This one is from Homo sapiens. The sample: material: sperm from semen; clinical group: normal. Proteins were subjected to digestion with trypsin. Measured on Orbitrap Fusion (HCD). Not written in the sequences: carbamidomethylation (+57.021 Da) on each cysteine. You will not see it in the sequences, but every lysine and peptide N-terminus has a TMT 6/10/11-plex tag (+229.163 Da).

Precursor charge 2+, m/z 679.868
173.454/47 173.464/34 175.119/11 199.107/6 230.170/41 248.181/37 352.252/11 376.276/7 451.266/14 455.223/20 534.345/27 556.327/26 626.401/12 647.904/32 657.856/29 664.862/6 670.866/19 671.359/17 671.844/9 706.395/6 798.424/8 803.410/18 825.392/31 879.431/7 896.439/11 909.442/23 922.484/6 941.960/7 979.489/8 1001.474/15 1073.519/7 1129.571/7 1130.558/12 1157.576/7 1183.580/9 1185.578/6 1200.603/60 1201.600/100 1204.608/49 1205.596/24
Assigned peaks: 376.28 is y_1; 534.35 is y_3; 671.36 is y_4; 825.39 is b_6; 670.87 is prec-18(2+); 230.17 is cleaved tag
Peptide: ATQTGDASK with a sodium ion in place of a proton (+21.982 Da); the site is not settled
Conf.: 40%
Not ruled out: other [60%]